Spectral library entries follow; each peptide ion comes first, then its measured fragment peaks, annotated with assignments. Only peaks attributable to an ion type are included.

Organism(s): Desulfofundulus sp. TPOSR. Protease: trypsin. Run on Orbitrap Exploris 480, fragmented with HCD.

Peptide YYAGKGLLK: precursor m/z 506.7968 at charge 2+
[866.4825, 3] "b(8)"
[849.5236, 21] "y(8)"
[753.3926, 2] "b(7)"
[686.4574, 75] "y(7)"
[615.4235, 16] "y(6)"
[497.7921, 2] "p-H2O++"
[430.3026, 6] "y(4)"
[425.2646, 14] "y(8)++"
[343.7329, 6] "y(7)++"
[327.1353, 13] "b(2)"
[299.1400, 57] "a(2)"
[260.1974, 4] "y(2)"
[257.1615, 3] "internal-AGK"
[186.1237, 3] "internal-GK"
[147.1134, 13] "y(1)"
[136.0761, 100] "Imm-Y"
[130.0863, 7] "y(1)-NH3"
[129.1028, 28] "y(1)-H2O"
[101.1081, 2] "Imm-K"
P(correct): 0.99

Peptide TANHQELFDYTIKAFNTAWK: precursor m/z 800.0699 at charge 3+
[1433.6919, 12] "b(12)"
[1416.6820, 21] "b(12)-H2O iso1"
[1415.6892, 14] "b(12)-H2O"
[1320.5978, 25] "b(11)"
[1302.5824, 26] "b(11)-H2O"
[1219.5536, 19] "b(10)"
[1179.6531, 16] "y(10)"
[1078.6174, 20] "y(9)"
[1056.4843, 60] "b(9)"
[1039.4733, 9] "b(9)-NH3"
[987.9969, 16] "y(16)++"
[979.5040, 13] "y(16)-NH3++"
[965.5233, 67] "y(8)"
[941.4481, 23] "b(8)"
[924.4761, 23] "y(15)++ iso1"
[923.9730, 18] "y(15)++"
[837.4293, 89] "y(7)"
[819.4274, 13] "y(7)-H2O"
[816.9207, 11] "b(14)++"
[794.3920, 73] "b(7)"
[766.3906, 45] "y(6)"
[704.6944, 11] "y(17)+++"
[681.2971, 25] "b(6)"
[671.8630, 36] "y(11)++"
[660.8037, 10] "b(11)++"
[651.7973, 17] "b(11)-H2O++"
[619.3232, 9] "y(5)"
[590.3329, 10] "y(10)++"
[552.2559, 20] "b(5)"
[539.8146, 13] "y(9)++"
[528.7437, 20] "b(9)++"
[483.2661, 32] "y(8)++"
[424.1961, 22] "b(4)"
[404.2332, 10] "y(3)"
[396.2003, 17] "a(4)"
[333.1936, 49] "y(2)"
[173.0936, 12] "b(2)"
[159.0924, 56] "Imm-W"
[147.1133, 48] "y(1)"
[145.0984, 14] "a(2)"
[136.0762, 54] "Imm-Y"
[130.0870, 28] "y(1)-NH3"
[129.1028, 100] "y(1)-H2O"
[120.0814, 32] "Imm-F"
[110.0714, 27] "Imm-H"
P(correct): 0.99

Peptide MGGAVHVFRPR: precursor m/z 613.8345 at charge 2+
[955.4985, 11] "b(9)"
[811.4744, 20] "y(6)"
[794.4586, 21] "y(6)-NH3"
[674.4150, 16] "y(5)"
[657.3937, 11] "y(5)-NH3"
[652.3257, 14] "b(7)"
[605.3210, 100] "p-NH3++"
[604.8265, 35] "p-H2O++"
[575.3464, 17] "y(4)"
[558.3193, 14] "y(4)-NH3"
[553.2590, 12] "b(6)"
[548.3201, 13] "y(10)++"
[525.2668, 17] "a(6)"
[519.8062, 11] "y(9)++"
[455.7783, 11] "y(7)++"
[406.2446, 21] "y(6)++"
[403.2498, 12] "internal-VFR"
[397.7319, 16] "y(6)-NH3++"
[317.1306, 14] "b(4)"
[272.1725, 35] "y(2)"
[255.1487, 20] "y(2)-NH3"
[246.0929, 11] "b(3)"
[175.1209, 27] "y(1)"
[157.1107, 10] "y(1)-H2O"
[110.0723, 26] "Imm-H"
P(correct): 0.99